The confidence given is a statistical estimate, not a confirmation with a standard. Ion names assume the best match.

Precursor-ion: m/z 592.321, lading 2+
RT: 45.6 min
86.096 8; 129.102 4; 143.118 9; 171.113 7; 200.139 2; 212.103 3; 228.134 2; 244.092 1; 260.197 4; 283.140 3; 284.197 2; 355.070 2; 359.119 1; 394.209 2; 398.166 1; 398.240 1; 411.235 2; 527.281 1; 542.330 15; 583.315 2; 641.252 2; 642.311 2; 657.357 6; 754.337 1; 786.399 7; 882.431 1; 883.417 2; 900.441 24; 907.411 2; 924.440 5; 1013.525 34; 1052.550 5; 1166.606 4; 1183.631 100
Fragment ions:
260.197: y2 +KL
542.330: y5 +PNA
657.357: y6 +D
786.399: y7 +E
900.441: y8 +N
1013.525: y9 +I
171.113: b2 +AV
284.197: b3 +I
398.240: b4 +N
527.281: b5 +E
642.311: b6 +D
924.440: b9 +PNA
882.431: y8-H2O
883.417: y8-NH3
907.411: b9-NH3
143.118: a2
583.315: precursor-H2O++
1183.631: precursor
200.139: internal AK
212.103: internal PN
228.134: internal IN
244.092: internal NE
283.140: internal PNA
359.119: internal NED
398.166: internal DPNA
411.235: internal PNAK
86.096: imm. L/I
Peptide matches:
1. AVINEDPNAKL	near certain
Calculated monoisotopic mass: 1182.6245 Da
Backbone bonds with an ion: 6 of 10
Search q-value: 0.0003
Protein's organism: Homo sapiens
Stretches of unproven order: A1-V2, P7-A9, K10-L11

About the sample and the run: Sampled organism(s): Homo sapiens. The study characterises the HLA class I immunopeptidome of an Ewing sarcoma cell line expressing HLA-A*02:01 to find presented epitopes of the tumour-associated antigen LOXHD1. Cells were analysed before and after interferon gamma exposure, and the eluted peptides were fractionated into pools before LC-MS. Sample details: run type: fraction series; strain: SK-N-MC expressing HLA-A*02:01; material: cells; health: Ewing sarcoma; treatment: untreated; extract: HLA class I peptides (bb7.2 immunoprecipitation); fraction: 5. The experiment did not involve protease digestion of the sample. MS/MS acquired on Orbitrap Fusion.